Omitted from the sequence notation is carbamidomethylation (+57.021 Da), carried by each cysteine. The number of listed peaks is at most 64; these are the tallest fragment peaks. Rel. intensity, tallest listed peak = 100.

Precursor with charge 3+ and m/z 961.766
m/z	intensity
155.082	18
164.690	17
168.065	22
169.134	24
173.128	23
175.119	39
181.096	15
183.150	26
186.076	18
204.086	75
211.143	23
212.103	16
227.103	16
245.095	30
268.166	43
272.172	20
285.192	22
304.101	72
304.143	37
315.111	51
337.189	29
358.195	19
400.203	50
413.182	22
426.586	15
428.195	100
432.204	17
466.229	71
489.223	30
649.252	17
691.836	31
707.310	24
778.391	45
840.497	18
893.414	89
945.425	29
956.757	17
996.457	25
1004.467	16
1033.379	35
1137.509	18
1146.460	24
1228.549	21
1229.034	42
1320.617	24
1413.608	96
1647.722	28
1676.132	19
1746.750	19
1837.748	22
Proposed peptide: LPGCPPGVDPM[Oxidation]VSFPVALSCHCGPCR, probability 98%
Molecular formula: C122H191N35O36S5 | Theoretical neutral mass: 2882.2795 Da | Matched intensity: 55% | Bond coverage: 14 of 25 | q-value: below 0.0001 | Residues the ladder does not order: L1-P2, P5-V8, P10-M11, S13-F14, P15-A17, S19-H21, P24-C25
Matched peaks:
155.082	18	PG internal
164.690	17	unassigned
168.065	22	unassigned
169.134	24	unassigned
173.128	23	unassigned
175.119	39	y1
181.096	15	unassigned
183.150	26	a2
186.076	18	unassigned
204.086	75	unassigned
211.143	23	b2
212.103	16	unassigned
227.103	16	unassigned
245.095	30	PM[Oxidation] internal
268.166	43	b3
272.172	20	unassigned
285.192	22	unassigned
304.101	72	unassigned
304.143	37	unassigned
315.111	51	PGC internal
337.189	29	unassigned
358.195	19	unassigned
400.203	50	a4
413.182	22	unassigned
426.586	15	unassigned
428.195	100	b4
432.204	17	y3
466.229	71	PPGVD internal
489.223	30	y4
649.252	17	y5
691.836	31	unassigned
707.310	24	y12^2
778.391	45	b8
840.497	18	unassigned
893.414	89	b9
945.425	29	unassigned
956.757	17	unassigned
996.457	25	unassigned
1004.467	16	unassigned
1033.379	35	y8
1137.509	18	b11
1146.460	24	y9
1228.549	21	y22^2
1229.034	42	unassigned
1320.617	24	unassigned
1413.608	96	y12
1647.722	28	y14
1676.132	19	unassigned
1746.750	19	unassigned
1837.748	22	unassigned

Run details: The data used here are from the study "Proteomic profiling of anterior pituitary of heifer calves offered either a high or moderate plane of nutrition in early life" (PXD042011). In terms of species, the sample is from Bos taurus. Sample details: material: anterior pituitary; time: 21 weeks of age. The enzyme used for digestion was trypsin. Recorded with HCD fragmentation (instrument: Q Exactive HF).